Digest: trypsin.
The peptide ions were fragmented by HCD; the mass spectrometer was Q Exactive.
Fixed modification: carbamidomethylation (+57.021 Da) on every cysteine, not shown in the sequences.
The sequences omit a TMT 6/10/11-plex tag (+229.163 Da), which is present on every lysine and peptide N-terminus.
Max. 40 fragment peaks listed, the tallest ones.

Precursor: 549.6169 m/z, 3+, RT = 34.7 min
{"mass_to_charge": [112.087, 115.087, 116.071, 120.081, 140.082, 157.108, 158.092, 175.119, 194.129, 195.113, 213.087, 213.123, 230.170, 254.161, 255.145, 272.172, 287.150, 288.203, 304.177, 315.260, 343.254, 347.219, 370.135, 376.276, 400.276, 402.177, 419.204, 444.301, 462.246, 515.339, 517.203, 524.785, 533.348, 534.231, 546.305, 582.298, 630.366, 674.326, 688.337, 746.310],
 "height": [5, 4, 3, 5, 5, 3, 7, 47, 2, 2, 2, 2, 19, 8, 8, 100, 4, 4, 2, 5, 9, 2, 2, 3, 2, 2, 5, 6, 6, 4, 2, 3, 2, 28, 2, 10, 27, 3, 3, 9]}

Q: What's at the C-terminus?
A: Residue: arginine (R).

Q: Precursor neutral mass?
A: 1645.829 Da [(m/z − 1.00728) × 3].

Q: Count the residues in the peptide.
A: The peptide has 12 residues.

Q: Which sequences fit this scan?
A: LTADFRDDPDPR
Certainty: firm, 99%

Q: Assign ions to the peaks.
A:
112.087 Imm-R-NH3
120.081 Imm-F
157.108 y1-H2O
158.092 y1-NH3
175.119 y1
213.087 int(DP)
230.170 whole tag
254.161 y2-H2O
255.145 y2-NH3
272.172 y2
304.177 int(FR)
315.260 a1
343.254 b1
419.204 int(DFR)
444.301 b2
515.339 b3
524.785 b7++
534.231 int(DFRD)
582.298 b8++
630.366 b4
688.337 b10++

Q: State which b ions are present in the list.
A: b1, b2, b3, b4, b7, b8 and b10.